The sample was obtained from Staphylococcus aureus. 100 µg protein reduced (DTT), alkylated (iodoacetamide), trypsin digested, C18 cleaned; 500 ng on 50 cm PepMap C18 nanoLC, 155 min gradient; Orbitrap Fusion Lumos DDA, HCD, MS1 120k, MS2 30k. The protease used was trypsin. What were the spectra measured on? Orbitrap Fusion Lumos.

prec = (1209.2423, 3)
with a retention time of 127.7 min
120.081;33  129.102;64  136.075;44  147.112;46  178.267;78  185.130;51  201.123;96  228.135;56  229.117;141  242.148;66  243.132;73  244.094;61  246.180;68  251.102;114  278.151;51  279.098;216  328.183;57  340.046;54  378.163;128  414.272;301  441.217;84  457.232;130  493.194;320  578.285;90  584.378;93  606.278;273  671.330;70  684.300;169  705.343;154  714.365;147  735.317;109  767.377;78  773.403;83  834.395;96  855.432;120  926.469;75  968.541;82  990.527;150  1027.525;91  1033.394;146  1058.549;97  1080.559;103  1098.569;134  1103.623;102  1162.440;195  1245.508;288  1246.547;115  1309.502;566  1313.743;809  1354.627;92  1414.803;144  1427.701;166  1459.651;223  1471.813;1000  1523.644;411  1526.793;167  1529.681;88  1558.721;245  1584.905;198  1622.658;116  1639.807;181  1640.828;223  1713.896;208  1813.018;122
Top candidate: IKNENANAATALTDVTTQFVTIFESM(ox)DNEYMK, 0.90
PTMs: oxidation on M26
Formula: C156H245N39O56S2
Calculated monoisotopic mass: 3624.6964 Da
Bond coverage: 14 of 31
Precursor neutral mass: 3624.705 Da
Annotated peaks:
mz,ion
147.112,y1
278.151,y2
441.217,y3
684.300,y5
1033.394,y8
1162.440,y9
1309.502,y10
1523.644,y12
855.432,b8
926.469,b9
1027.525,b10
1098.569,b11
1427.701,b14
714.365,b14++
1526.793,b15
129.102,y1-H2O
1245.508,y10-CH4SO
767.377,b7-NH3
1080.559,b11-H2O
705.343,b14-H2O++
120.081,immonium F
136.075,immonium Y
Likely also present: DYVDIVEIGTPIIYNEGLPAVK (2+, m/z 1209.65): y2 246.180, b2 279.098, b3 378.163, y4 414.272, b4 493.194, y6 584.378, b5 606.278, y9 990.527, y12 1313.743, y13 1414.803, y14 1471.813, y15 1584.905, y17 1813.018